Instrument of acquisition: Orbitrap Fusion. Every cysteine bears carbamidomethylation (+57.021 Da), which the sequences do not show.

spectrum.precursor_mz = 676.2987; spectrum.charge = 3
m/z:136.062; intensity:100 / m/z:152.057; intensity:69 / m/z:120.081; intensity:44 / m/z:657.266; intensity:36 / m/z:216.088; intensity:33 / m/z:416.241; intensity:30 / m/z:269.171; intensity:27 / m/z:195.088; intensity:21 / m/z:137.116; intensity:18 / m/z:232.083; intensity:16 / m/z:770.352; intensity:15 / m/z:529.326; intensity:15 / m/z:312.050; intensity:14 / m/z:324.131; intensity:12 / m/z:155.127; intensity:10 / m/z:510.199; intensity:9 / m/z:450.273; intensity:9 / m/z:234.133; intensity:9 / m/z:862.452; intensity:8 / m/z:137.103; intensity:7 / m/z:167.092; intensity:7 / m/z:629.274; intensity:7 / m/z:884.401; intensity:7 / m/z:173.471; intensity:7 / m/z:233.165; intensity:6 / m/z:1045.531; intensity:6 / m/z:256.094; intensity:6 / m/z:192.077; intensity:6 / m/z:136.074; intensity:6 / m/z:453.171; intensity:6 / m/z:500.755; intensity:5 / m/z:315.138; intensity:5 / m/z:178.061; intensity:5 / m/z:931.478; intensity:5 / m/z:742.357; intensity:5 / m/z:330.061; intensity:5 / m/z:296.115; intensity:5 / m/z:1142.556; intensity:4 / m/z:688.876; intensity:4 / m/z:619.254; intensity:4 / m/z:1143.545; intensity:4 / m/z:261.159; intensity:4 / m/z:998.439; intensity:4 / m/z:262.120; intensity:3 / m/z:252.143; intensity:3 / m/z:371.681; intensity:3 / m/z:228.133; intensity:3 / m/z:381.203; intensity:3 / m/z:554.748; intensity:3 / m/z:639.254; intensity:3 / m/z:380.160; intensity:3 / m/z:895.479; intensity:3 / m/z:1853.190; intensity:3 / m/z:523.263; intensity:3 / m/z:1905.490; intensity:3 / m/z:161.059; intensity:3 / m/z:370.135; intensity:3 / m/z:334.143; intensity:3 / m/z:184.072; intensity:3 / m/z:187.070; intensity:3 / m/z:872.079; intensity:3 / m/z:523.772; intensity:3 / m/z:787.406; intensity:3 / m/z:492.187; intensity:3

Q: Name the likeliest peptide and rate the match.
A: GHEEGFLNNS(+79.97)GEFLFNK(+8.01) (prob. 0.99)

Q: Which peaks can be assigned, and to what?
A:
- 120.081: immonium F
- 657.266: b6+
- 416.241: y3+
- 269.171: y2+
- 195.088: b2+
- 137.116: y1-H2O+
- 770.352: b7+
- 529.326: y4+
- 324.131: b3+
- 155.127: y1+
- 510.199: b5+
- 862.452: y7+
- 167.092: a2+
- 629.274: y10++
- 884.401: b8+
- 233.165: int(FL-CO)
- 1045.531: y9-H3PO4+
- 453.171: b4+
- 931.478: y8-H3PO4+
- 742.357: a7+
- 261.159: int(FL)
- 998.439: b9+
- 262.120: int(FN)
- 252.143: y2-NH3+
- 228.133: int(LN)
- 639.254: b6-H2O+
- 523.263: y9-H3PO4++
- 334.143: int(EGF)
- 187.070: int(EG)
- 523.772: y9-H3PO4++ 13C
- 492.187: b5-H2O+

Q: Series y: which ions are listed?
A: y1, y2, y3, y4, y7 and y10.

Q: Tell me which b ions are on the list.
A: b2, b3, b4, b5, b6, b7, b8 and b9.

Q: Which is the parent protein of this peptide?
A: Mitogen-activated protein kinase 6 (MAPK6, Q16659), residues 656 to 672.